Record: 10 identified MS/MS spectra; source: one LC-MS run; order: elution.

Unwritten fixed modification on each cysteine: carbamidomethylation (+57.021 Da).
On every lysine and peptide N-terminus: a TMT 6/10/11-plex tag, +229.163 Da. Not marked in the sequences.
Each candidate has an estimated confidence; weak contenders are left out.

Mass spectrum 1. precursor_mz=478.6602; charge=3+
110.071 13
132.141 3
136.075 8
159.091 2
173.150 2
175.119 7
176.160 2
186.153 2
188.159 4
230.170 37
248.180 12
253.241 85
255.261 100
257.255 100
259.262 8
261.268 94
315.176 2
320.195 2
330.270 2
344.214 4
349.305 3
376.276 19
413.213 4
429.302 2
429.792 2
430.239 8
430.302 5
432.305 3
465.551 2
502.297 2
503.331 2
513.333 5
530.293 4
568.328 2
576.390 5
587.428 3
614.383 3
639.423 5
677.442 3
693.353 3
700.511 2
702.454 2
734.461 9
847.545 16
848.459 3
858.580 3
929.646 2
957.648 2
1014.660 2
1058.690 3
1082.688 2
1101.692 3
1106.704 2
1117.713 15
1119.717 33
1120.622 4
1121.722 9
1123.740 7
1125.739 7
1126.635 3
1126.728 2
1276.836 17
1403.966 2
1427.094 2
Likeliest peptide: KLGTVTK - 0.90
Modifications: only the fixed ones; Chemical formula: C57[13C]12H123N12[15N]3O16; Theoretical neutral mass: 1432.9586 Da; Precursor mass error: +0.1 ppm; Bonds covered: 6 of 6; Protein's organism: Mytilus galloprovincialis
Matched peaks: 376.28 [y1], 576.39 [y3], 677.44 [y4], 734.46 [y5], 847.55 [y6], 587.43 [b1], 700.51 [b2], 858.58 [b4], 429.79 [b4^2], 957.65 [b5], 1058.69 [b6], 230.17 [tag ion]

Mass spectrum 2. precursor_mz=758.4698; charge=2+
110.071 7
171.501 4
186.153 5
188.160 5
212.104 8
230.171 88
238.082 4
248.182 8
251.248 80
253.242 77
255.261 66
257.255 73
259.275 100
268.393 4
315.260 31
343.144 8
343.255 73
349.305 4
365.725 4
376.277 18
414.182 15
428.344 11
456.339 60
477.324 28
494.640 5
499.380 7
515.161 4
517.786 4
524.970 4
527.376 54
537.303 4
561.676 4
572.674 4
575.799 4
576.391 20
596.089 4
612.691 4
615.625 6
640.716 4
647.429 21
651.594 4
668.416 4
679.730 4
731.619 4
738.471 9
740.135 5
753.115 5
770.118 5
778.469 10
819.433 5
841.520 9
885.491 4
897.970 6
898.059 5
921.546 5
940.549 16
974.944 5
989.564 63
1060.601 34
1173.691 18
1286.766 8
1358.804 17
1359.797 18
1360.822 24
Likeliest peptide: LIAPNMAVTK - 0.99
Modifications: only the fixed ones; Chemical formula: C63[13C]8H124N14[15N]2O17S; Theoretical neutral mass: 1514.9260 Da; Precursor mass error: -0.6 ppm; Bonds covered: 8 of 9; Protein's organism: Mytilus galloprovincialis
Matched peaks: 376.28 [y1], 477.32 [y2], 576.39 [y3], 647.43 [y4], 778.47 [y5], 989.56 [y7], 1060.60 [y8], 1173.69 [y9], 343.26 [b1], 456.34 [b2], 527.38 [b3], 738.47 [b5], 940.55 [b7], 315.26 [a1], 428.34 [a2], 499.38 [a3], 343.14 [internal-PNM], 414.18 [internal-APNM], 230.17 [tag ion]

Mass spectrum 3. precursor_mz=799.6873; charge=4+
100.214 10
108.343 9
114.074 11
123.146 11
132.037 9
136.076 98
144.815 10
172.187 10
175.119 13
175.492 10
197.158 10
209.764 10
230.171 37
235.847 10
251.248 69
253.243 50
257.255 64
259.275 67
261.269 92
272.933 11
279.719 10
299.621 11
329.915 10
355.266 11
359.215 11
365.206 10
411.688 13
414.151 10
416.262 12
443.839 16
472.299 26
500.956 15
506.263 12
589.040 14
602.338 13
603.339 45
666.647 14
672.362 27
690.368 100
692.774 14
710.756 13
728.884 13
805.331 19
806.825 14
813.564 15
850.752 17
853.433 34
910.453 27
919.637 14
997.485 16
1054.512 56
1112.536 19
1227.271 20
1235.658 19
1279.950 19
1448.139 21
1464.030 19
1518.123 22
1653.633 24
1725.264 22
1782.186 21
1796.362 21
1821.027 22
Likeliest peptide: EIMSYGSGYGGNSLLGKKCFALR - 0.90
Modifications: only the fixed ones; Chemical formula: C134[13C]12H234N33[15N]3O39S2; Theoretical neutral mass: 3194.7189 Da; Precursor mass error: +0.4 ppm; Bonds covered: 9 of 22; Protein's organism: Mytilus galloprovincialis
Matched peaks: 175.12 [y1], 359.22 [b1], 472.30 [b2], 603.34 [b3], 690.37 [b4], 853.43 [b5], 910.45 [b6], 997.49 [b7], 1054.51 [b8], 672.36 [b4-H2O], 136.08 [Imm-Y], 230.17 [tag ion]

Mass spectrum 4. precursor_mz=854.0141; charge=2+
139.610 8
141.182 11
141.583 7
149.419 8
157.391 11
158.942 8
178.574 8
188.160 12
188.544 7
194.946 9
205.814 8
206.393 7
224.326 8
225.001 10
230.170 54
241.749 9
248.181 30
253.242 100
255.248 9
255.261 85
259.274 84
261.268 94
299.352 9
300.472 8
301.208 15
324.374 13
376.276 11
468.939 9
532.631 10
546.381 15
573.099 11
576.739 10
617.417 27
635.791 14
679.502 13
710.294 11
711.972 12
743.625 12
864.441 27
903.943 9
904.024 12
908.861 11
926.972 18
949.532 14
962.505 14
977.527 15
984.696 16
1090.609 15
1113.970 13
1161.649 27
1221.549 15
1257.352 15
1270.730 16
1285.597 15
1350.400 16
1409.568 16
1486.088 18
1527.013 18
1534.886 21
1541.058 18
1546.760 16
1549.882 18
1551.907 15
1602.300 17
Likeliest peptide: ATNFGSGLLALGK - 0.90
Modifications: only the fixed ones; Chemical formula: C72[13C]8H133N17[15N]2O21; Theoretical neutral mass: 1706.0133 Da; Precursor mass error: +0.2 ppm; Bonds covered: 6 of 12; Protein's organism: Mytilus galloprovincialis
Matched peaks: 376.28 [y1], 546.38 [y3], 617.42 [y4], 301.21 [b1], 864.44 [b7], 977.53 [b8], 1090.61 [b9], 1161.65 [b10], 949.53 [a8], 230.17 [tag ion]

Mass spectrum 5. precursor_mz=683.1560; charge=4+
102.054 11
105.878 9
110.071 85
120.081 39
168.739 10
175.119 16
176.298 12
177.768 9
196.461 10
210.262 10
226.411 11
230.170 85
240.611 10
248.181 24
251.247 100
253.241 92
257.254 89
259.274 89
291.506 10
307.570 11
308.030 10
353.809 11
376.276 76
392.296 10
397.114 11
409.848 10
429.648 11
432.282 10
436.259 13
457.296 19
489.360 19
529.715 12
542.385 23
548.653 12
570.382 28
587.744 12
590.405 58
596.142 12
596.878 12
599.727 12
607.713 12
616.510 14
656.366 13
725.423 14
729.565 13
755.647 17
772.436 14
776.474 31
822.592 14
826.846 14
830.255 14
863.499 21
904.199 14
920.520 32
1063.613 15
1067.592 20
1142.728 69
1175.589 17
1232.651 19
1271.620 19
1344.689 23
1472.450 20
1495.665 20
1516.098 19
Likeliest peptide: LKPTLMHIAAQFGSGETIK - 0.90
Modifications: only the fixed ones; Chemical formula: C116[13C]12H212N27[15N]3O32S; Theoretical neutral mass: 2728.5918 Da; Precursor mass error: +1.1 ppm; Bonds covered: 8 of 18; Protein's organism: Mytilus galloprovincialis
Matched peaks: 376.28 [y1], 489.36 [y2], 590.41 [y3], 776.47 [y5], 863.50 [y6], 920.52 [y7], 1067.59 [y8], 1142.73 [b6], 102.05 [Imm-E], 110.07 [Imm-H], 120.08 [Imm-F], 230.17 [tag ion]

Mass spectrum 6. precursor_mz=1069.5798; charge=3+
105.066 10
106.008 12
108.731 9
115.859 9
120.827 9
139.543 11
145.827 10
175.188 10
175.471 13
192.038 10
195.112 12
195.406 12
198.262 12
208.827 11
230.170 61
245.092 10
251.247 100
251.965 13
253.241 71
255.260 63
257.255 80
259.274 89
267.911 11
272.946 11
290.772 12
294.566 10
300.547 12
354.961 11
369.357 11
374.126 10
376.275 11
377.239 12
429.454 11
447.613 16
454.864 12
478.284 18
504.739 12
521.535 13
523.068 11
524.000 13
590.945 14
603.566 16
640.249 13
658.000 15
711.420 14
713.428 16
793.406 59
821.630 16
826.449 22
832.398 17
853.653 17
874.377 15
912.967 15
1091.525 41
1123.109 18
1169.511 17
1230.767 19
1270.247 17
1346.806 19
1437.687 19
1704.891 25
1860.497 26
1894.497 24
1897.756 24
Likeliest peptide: FTWEPGSGVPRPQSTLLGIQDTFSK - 0.90
Modifications: only the fixed ones; Chemical formula: C141[13C]8H230N34[15N]2O42; Theoretical neutral mass: 3205.7177 Da; Precursor mass error: -0.1 ppm; Bonds covered: 7 of 24
Matched peaks: 376.28 [y1], 711.42 [y4], 826.45 [y5], 377.24 [b1], 478.28 [b2], 793.41 [b4], 1091.53 [b8], 230.17 [tag ion]

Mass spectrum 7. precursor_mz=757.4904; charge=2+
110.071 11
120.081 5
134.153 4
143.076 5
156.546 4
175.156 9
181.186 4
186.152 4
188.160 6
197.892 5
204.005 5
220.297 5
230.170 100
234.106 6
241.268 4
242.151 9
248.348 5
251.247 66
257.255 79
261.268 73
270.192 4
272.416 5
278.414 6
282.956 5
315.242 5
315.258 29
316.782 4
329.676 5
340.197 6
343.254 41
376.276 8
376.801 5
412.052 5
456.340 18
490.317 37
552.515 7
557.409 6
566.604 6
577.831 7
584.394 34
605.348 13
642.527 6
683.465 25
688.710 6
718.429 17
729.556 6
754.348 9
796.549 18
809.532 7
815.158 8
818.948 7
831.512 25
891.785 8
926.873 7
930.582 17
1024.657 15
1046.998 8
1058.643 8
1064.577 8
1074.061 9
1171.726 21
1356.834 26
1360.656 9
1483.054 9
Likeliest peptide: ILQVLLDNK - 0.99
Modifications: only the fixed ones; Chemical formula: C64[13C]8H126N14[15N]2O18; Theoretical neutral mass: 1512.9645 Da; Precursor mass error: +1.1 ppm; Bonds covered: 8 of 8; Protein's organism: Mytilus galloprovincialis
Matched peaks: 376.28 [y1], 490.32 [y2], 605.35 [y3], 718.43 [y4], 831.51 [y5], 930.58 [y6], 1058.64 [y7], 1171.73 [y8], 343.25 [b1], 456.34 [b2], 584.39 [b3], 683.47 [b4], 796.55 [b5], 1024.66 [b7], 315.26 [a1], 230.17 [tag ion]

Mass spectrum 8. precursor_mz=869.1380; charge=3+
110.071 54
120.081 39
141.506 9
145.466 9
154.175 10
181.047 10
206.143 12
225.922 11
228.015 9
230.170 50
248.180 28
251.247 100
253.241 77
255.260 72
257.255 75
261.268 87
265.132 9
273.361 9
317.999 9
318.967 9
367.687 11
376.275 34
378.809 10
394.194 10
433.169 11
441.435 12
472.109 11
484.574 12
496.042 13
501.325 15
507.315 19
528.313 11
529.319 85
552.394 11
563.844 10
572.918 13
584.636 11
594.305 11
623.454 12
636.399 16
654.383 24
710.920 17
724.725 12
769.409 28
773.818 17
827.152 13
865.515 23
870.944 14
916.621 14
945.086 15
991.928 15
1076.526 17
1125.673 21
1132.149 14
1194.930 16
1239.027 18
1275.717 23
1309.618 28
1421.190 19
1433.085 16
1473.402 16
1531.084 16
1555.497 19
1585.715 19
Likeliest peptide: YKDLFAVSFGSYDFMK - 0.90
Modifications: only the fixed ones; Chemical formula: C116[13C]12H188N21[15N]3O31S; Theoretical neutral mass: 2604.3907 Da; Precursor mass error: +0.6 ppm; Bonds covered: 7 of 15; Protein's organism: Mytilus galloprovincialis
Matched peaks: 376.28 [y1], 507.32 [y2], 654.38 [y3], 769.41 [y4], 1076.53 [y7], 870.94 [y13^2], 865.52 [b3], 1125.67 [b5], 120.08 [Imm-F], 230.17 [tag ion]

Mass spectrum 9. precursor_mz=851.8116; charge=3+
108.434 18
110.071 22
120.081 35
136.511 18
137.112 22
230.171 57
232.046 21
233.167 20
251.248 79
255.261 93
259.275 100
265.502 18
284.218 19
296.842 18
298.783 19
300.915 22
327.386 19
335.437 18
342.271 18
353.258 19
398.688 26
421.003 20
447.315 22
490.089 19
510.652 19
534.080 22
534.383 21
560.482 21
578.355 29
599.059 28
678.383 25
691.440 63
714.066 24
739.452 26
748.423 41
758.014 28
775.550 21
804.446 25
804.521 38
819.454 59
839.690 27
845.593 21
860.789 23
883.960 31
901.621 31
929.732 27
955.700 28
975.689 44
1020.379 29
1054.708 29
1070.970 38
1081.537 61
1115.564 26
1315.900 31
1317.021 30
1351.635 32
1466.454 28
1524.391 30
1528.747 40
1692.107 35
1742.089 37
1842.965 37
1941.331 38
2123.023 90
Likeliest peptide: FATQAACTILTVDQIIMAK - 0.90
Modifications: only the fixed ones; Chemical formula: C108[13C]8H195N25[15N]2O32S2; Theoretical neutral mass: 2552.4112 Da; Precursor mass error: +0.7 ppm; Bonds covered: 6 of 18; Protein's organism: Mytilus galloprovincialis
Matched peaks: 447.32 [y2], 578.36 [y3], 691.44 [y4], 804.52 [y5], 748.42 [b5], 819.45 [b6], 120.08 [Imm-F], 230.17 [tag ion]

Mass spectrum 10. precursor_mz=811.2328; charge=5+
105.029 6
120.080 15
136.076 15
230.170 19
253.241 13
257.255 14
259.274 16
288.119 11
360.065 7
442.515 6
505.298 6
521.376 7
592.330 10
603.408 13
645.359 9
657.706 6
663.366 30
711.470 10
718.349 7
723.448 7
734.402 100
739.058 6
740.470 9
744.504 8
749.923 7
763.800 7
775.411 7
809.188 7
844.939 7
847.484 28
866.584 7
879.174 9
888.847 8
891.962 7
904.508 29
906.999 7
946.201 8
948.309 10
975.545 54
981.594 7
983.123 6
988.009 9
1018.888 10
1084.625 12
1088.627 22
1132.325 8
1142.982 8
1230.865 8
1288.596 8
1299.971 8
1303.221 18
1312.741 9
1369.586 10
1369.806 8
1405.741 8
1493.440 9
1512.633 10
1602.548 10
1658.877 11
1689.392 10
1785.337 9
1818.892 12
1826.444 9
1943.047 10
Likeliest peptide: FQSAAIGALQEASEAYLVGLFEDTNLCAIHAKR - 0.90
Modifications: only the fixed ones; Chemical formula: C175[13C]8H289N45[15N]2O54S; Theoretical neutral mass: 4051.1243 Da; Precursor mass error: +0.8 ppm; Bonds covered: 11 of 32; Protein's organism: Mytilus galloprovincialis
Matched peaks: 603.41 [y3], 740.47 [y4], 1084.63 [y7], 505.30 [b2], 592.33 [b3], 663.37 [b4], 734.40 [b5], 847.48 [b6], 904.51 [b7], 975.55 [b8], 1088.63 [b9], 723.45 [y4-NH3], 645.36 [b4-H2O], 288.12 [internal-EAS], 120.08 [Imm-F], 136.08 [Imm-Y], 230.17 [tag ion]

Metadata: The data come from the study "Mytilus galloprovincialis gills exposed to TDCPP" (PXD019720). The biological source of the sample is Mytilus galloprovincialis. Conditions of this sample: run type: fraction series; material: gills; mixed conditions: control, solvent control (acetone) and TDCPP 10 µg/L at 7 and 28 days; extract: high pH reversed-phase peptide fraction; fraction: fraction 8. The protein sample was treated with trypsin for digestion. Recorded on LTQ Orbitrap Elite.